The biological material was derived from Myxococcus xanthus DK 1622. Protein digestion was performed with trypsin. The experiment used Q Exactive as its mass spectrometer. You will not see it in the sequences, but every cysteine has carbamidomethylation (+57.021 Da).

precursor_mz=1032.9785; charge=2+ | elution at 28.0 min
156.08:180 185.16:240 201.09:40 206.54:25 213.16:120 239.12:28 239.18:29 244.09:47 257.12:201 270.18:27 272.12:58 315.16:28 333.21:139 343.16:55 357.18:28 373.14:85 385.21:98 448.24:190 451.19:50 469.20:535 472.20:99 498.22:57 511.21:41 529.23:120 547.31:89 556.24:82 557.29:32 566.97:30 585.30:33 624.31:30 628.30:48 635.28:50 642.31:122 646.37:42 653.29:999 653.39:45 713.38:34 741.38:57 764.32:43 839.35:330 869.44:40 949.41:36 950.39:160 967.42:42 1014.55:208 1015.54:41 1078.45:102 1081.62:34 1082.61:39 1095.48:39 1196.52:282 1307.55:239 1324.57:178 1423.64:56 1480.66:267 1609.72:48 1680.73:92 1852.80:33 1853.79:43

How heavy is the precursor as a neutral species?
Neutral mass = 2 × (m/z − 1.00728) = 2063.942 Da.

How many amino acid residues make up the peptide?
Residue count: 20.

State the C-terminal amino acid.
The residue is histidine (H).

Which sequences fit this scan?
IVGDAEGVQTQQGEPSPDTH - firm, 99%

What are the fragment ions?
{"653.29": "y6+", "469.20": "y4+", "839.35": "y8+", "1196.52": "y11+", "1480.66": "y14+", "185.16": "a2+", "1307.55": "y12-NH3+", "257.12": "y2+", "156.08": "y1+", "1324.57": "y12+", "950.39": "y9-NH3+", "642.31": "b7+", "213.16": "b2+", "1078.45": "y10-NH3+", "385.21": "b4+", "1680.73": "y16+", "373.14": "internal GDAE", "556.24": "y5+", "272.12": "internal VGD", "741.38": "b8+", "498.22": "internal PSPDT", "1423.64": "y13+", "343.16": "internal VGDA", "635.28": "y6-H2O+", "451.19": "y4-H2O+", "1609.72": "y15+", "244.09": "internal GDA", "1853.79": "y18+ isotope", "764.32": "y7-H2O+", "967.42": "y9+", "201.09": "internal AE", "869.44": "b9+", "1095.48": "y10+", "949.41": "y9-H2O+", "713.38": "a8+", "1852.80": "y18+", "585.30": "b6+", "557.29": "a6+", "624.31": "b7-H2O+", "239.12": "y2-H2O+", "357.18": "internal AEGV", "270.18": "b3+"}

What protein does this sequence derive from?
OmpA domain protein (MXAN_5042, Q1D2C6), residues 621 to 640.

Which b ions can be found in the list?
b2, b3, b4, b6, b7, b8 and b9.

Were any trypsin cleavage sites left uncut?
Zero.

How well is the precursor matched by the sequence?
The m/z should be 1032.9771 in theory, so the error is +1.4 ppm.